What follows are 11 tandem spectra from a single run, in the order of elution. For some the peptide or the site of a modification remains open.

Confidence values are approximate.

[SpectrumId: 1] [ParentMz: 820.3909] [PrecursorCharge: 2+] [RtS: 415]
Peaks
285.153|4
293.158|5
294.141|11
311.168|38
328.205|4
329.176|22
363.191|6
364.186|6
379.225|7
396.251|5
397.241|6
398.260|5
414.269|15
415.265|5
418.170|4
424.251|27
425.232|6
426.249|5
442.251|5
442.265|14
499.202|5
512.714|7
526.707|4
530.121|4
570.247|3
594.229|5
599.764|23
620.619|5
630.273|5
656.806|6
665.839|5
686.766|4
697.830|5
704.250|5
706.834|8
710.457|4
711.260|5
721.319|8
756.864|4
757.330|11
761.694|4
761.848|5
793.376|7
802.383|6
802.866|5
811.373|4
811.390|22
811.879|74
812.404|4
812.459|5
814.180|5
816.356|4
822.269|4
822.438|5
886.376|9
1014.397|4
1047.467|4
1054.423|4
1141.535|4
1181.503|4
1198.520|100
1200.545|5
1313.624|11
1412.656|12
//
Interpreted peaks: y6 = 757.330, y7 = 886.376, y10 = 1198.520, y10 2+ = 599.764, y12 = 1412.656, y12 2+ = 706.834, b3 = 329.176, b4 = 442.265, b10 = 1141.535, y8-NH3 2+ = 499.202, y10-NH3 = 1181.503, y12-H2O 2+ = 697.830, b3-H2O = 311.168, b4-H2O = 424.251, b4-NH3 = 425.232, a4 = 414.269, prec-H2O 2+ = 811.390, prec-NH3 2+ = 811.879
First choice: QVTIPSQEQ(+0.98)EHSQK - 35% or QVTIPSQEQEHSQ(+0.98)K - 30% or other - 35%
Too few site-determining ions to place the modification firmly.

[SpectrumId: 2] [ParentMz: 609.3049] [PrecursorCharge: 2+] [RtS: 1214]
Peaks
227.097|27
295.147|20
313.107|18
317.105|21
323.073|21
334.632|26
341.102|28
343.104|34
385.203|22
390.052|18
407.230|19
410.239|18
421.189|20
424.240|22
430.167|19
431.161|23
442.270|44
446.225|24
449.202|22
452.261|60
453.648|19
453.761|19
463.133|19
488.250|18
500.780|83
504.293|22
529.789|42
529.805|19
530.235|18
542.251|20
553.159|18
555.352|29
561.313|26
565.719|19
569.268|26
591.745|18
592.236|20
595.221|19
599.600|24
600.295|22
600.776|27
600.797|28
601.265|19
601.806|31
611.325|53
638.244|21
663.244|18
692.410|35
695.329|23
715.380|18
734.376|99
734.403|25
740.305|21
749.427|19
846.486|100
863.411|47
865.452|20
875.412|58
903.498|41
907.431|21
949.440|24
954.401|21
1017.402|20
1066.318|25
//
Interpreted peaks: y4 = 442.270, y5 = 555.352, y6 = 692.410, y7 = 749.427, y8 = 846.486, y9 = 903.498, y9 2+ = 452.261, y10 2+ = 500.780, b7 = 663.244, b9 = 875.412, prec-H2O 2+ = 600.295, prec-NH3 2+ = 600.797
First choice: C(+57.02)GPGPGHLVPAR - 99%
Error: -15.0 ppm; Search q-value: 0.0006; Cleavage: one end was not made by the enzyme; Order not shown by the fragments: C1-G2, P10-R12

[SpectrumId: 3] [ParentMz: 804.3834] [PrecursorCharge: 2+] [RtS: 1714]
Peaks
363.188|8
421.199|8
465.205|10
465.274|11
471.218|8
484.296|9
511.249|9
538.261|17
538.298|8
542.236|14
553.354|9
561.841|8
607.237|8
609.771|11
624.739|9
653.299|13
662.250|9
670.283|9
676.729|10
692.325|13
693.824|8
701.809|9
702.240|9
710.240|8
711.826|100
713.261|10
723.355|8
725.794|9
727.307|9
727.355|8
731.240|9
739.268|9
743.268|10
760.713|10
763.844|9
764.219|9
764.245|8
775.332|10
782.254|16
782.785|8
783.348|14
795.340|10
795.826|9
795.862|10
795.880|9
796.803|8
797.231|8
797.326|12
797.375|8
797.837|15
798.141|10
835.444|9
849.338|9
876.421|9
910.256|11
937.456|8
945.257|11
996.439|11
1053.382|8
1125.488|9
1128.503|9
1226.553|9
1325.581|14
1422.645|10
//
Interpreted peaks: y3 = 363.188, y8 = 996.439, y9 = 1125.488, y11 = 1325.581, y12 = 1422.645, y12 2+ = 711.826, b7 = 727.355, b5-H2O = 465.274, prec-NH3 2+ = 795.880, internal PTVED = 542.236
First choice: GKPTVEDLEEFSEK - 80% or other - 20%

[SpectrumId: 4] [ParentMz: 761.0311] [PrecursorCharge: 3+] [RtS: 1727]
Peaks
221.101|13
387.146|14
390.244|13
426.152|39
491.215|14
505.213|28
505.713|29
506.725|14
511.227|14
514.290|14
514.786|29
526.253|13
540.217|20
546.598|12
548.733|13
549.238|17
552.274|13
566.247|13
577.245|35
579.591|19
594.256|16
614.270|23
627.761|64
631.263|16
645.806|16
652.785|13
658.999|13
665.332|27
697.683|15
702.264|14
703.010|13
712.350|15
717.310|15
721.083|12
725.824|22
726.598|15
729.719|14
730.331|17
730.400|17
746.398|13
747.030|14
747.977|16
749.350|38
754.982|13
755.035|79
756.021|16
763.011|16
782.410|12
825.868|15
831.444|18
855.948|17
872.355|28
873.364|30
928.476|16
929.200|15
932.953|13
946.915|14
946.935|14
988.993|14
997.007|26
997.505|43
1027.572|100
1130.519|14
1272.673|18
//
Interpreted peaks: y6 = 730.400, y7 = 831.444, y9 = 1027.572, y9 2+ = 514.290, y12 = 1272.673, y17 2+ = 928.476, y18 2+ = 997.007, b3 = 426.152, b5 = 702.264, b6 2+ = 387.146, b7 = 872.355, b8 2+ = 505.213, b9 2+ = 548.733, b10 2+ = 577.245, b11 2+ = 627.761, b13 2+ = 725.824, b17 2+ = 946.935, y14-NH3 2+ = 746.398, b9-NH3 2+ = 540.217, b13-NH3 2+ = 717.310, prec-H2O 3+ = 755.035, b8 2+ isotope = 505.713, b9 2+ isotope = 549.238, b7 isotope = 873.364, y18 2+ isotope = 997.505
First choice: C(+57.02)QHFEAVHSGTPVTNNLLEK - 99%
Error: -10.6 ppm; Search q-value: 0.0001; Cleavage: one end was not made by the enzyme; Order not shown by the fragments: C1-Q2, F4-E5, P12-V13, N15-L17, L18-K20

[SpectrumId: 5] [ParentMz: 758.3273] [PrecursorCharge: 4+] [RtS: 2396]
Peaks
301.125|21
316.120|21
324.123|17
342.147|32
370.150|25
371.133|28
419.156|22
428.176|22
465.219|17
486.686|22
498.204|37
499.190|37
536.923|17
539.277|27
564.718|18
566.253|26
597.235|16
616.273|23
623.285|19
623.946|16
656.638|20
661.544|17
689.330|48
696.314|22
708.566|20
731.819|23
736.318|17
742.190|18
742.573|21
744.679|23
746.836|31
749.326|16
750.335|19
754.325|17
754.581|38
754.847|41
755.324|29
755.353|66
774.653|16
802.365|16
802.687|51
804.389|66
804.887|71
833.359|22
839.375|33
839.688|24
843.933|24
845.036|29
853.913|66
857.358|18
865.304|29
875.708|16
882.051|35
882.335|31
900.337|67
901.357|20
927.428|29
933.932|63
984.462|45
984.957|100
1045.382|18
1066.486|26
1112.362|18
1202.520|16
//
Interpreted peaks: y4 = 539.277, y7 = 927.428, y11 2+ = 689.330, y12 2+ = 754.847, y13 2+ = 804.389, y14 2+ = 853.913, y15 2+ = 933.932, y16 2+ = 984.462, y16 3+ = 656.638, y22 4+ = 661.544, b8 = 900.337, b3-H2O = 370.150, b3-NH3 = 371.133, b4-H2O = 498.204, b4-NH3 = 499.190, b8-H2O = 882.335, b9-H2O = 1045.382, y12 2+ isotope = 755.353, y13 2+ isotope = 804.887, y16 2+ isotope = 984.957
First choice: NSWQEGDT(-18.01)YTC(+57.02)VVMHEALHNHYTQK - 25% or NSWQE(-18.01)GDTYTC(+57.02)VVMHEALHNHYTQK - 25% or NSWQEGD(-18.01)TYTC(+57.02)VVMHEALHNHYTQK - 15% or NS(-18.01)WQEGDTYTC(+57.02)VVMHEALHNHYTQK - 15% or other - 20%
Too few site-determining ions to place the modification firmly.

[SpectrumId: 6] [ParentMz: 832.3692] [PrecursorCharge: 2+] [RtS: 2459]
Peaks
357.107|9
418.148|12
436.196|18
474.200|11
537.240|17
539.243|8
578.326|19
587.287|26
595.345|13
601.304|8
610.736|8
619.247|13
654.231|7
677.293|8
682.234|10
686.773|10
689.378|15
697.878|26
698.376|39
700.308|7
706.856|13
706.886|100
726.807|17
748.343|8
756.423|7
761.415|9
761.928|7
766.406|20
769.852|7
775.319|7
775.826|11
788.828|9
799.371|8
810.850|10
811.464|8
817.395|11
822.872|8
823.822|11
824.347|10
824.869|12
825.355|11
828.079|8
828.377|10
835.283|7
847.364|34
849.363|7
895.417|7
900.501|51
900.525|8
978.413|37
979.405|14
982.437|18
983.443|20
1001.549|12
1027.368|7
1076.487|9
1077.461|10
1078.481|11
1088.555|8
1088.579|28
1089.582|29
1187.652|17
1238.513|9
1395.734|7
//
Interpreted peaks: y3 = 436.196, y4 = 537.240, y7 = 847.364, y8 = 978.413, y9 = 1077.461, y9 2+ = 539.243, b5 = 587.287, b7 = 817.395, y10-NH3 2+ = 610.736, b7-H2O = 799.371
First choice: LVVDC(+57.02)VMN(-17.03)NVTC(+57.02)TR - 20% or LVVDC(+57.02)VMNN(-17.03)VTC(+57.02)TR - 20% or other - 60%
Too few site-determining ions to place the modification firmly.

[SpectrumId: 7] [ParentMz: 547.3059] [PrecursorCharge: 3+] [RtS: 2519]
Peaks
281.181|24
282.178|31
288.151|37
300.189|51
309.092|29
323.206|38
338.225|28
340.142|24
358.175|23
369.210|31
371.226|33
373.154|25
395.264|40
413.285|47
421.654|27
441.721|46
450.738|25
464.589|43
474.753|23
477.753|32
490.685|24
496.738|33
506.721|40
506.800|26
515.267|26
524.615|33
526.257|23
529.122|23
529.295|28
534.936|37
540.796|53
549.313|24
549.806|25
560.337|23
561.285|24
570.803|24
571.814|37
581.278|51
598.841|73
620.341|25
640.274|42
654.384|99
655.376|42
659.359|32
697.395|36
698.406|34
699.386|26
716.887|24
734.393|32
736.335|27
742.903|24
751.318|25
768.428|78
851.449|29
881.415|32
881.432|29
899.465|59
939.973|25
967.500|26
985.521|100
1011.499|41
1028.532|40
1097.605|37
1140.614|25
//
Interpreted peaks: y4 = 560.337, y5 = 697.395, y6 = 768.428, y7 = 899.465, y9 = 1140.614, y9 2+ = 570.803, y10 2+ = 620.341, b3 = 288.151, b10 2+ = 540.796, y3-H2O = 371.226, y7-NH3 2+ = 441.721
First choice: LSSLVIQMAHK(+43.01)EIK - 75% or LSSLVIQMAHKEIK(+43.01) - 10%
Too few site-determining ions to place the modification firmly.

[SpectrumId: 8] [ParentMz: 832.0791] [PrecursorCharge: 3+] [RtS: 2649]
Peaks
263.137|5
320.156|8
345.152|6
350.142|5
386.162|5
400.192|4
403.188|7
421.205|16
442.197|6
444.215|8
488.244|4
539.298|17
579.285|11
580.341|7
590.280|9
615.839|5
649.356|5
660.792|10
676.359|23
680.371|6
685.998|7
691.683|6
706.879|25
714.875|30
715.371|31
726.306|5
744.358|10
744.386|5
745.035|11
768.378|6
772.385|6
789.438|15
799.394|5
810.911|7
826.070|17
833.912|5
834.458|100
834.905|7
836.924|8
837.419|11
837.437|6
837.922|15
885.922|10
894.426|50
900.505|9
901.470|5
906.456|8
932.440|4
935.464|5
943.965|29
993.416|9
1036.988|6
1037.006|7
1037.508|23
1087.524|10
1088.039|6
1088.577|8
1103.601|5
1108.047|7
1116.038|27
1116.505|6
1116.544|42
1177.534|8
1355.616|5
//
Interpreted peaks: y4 = 539.298, y5 = 676.359, y6 = 789.438, y11 2+ = 615.839, y13 2+ = 744.386, y15 2+ = 836.924, y16 2+ = 894.426, y17 2+ = 943.965, y18 2+ = 1037.006, y19 2+ = 1087.524, y20 2+ = 1116.038, y20 3+ = 744.358, b2 = 263.137, b3 = 320.156, b4 = 421.205, y14-H2O 2+ = 799.394, y16-NH3 2+ = 885.922, y17-NH3 2+ = 935.464, b4-H2O = 403.188, b10-H2O = 1116.505, prec-NH3 3+ = 826.070, internal GTW = 345.152, internal QQE = 386.162, y15 2+ isotope = 837.419, y15 2+ 2nd isotope = 837.922, y18 2+ isotope = 1037.508, y20 2+ isotope = 1116.544
First choice: YVGTWVN(+0.98)GQQEGAAELIHLNHR at M+1 - 85% or other - 15%
Order not shown by the fragments: Y1-V2, G8-Q9, Q10-E11, G12-L16, L19-R22

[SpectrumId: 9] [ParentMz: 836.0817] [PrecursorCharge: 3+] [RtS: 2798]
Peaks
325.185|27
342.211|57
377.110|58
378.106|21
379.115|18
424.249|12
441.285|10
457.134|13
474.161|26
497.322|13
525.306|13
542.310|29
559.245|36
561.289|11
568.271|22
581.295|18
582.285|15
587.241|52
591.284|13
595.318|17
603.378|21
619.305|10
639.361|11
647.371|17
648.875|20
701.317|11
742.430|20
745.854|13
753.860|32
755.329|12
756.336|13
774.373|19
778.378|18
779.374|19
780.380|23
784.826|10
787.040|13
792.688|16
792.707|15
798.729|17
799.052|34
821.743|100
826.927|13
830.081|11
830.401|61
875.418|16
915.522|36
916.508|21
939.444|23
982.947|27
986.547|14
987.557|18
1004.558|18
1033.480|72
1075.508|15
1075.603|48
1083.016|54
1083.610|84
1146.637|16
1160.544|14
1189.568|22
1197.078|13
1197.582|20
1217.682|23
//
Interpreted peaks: y5 = 581.295, y12 2+ = 753.860, y15 2+ = 939.444, y16 2+ = 982.947, y17 2+ = 1033.480, y18 2+ = 1083.016, y19 3+ = 779.374, y20 2+ = 1197.078, b3 = 342.211, y10-NH3 = 1189.568, b3-NH3 = 325.185, b4-NH3 = 424.249, b5-NH3 = 525.306, prec-H2O 3+ = 830.081, prec-NH3 3+ = 830.401, y20 2+ isotope = 1197.582
First choice: IGK(+43.01)VTSEELHYFVQNHFTSAR - 40% or other - 60%

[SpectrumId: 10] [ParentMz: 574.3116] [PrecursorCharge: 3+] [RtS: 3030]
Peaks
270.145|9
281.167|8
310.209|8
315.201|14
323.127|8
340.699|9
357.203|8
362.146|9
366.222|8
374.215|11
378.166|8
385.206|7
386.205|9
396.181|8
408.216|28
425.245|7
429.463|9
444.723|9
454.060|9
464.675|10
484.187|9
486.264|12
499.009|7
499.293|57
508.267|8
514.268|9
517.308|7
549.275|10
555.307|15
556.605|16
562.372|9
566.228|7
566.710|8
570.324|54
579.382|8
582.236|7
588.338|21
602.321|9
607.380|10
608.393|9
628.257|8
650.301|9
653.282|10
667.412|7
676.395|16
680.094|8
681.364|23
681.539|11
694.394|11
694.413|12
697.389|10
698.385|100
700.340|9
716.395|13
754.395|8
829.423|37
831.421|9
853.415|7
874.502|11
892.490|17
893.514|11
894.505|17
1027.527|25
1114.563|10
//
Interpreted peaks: y5 = 499.293, y6 = 570.324, y7 = 698.385, y8 = 829.423, y10 = 1027.527, y10 2+ = 514.268, y11 = 1114.563, b3 = 310.209, b6 = 607.380, b7 = 694.413, b9 = 892.490, y4-NH3 = 425.245, y7-NH3 = 681.364, y7-H2O 2+ = 340.699, y11-NH3 2+ = 549.275, y15-NH3 2+ = 754.395, b7-H2O = 676.395, b9-H2O = 874.502, a6 = 579.382, internal PSLS = 385.206
First choice: VPLPSLSPTMQAGT(-18.01)IAR - 35% or other - 65%

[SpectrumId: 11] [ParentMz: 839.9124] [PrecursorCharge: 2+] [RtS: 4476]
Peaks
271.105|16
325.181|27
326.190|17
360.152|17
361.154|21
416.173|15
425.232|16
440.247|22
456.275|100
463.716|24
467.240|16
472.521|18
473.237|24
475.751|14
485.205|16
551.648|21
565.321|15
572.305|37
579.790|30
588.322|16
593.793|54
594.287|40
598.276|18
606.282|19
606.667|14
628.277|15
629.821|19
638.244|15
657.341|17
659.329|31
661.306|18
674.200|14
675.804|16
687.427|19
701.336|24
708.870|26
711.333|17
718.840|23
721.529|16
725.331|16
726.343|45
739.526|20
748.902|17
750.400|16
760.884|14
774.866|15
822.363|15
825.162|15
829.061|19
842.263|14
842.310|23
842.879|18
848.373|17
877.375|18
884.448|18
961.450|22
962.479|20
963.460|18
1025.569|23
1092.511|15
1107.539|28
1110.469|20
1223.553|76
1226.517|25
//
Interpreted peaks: y4 = 456.275, y10 = 1107.539, y13 2+ = 708.870, b3 = 360.152, b4 = 473.237, b5 = 572.305, b10 = 1110.469, b11 = 1223.553, b7-H2O = 726.343, internal PQV = 325.181, internal PLVD = 425.232
First choice: DFPLVDGHNDLPQVL - 65% or other - 35%

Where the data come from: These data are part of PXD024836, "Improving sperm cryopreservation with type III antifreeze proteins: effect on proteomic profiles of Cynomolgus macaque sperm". Conditions of this sample: organism: Macaca fascicularis; material: sperm. Digestion was done with trypsin. Acquisition instrument: timsTOF Pro.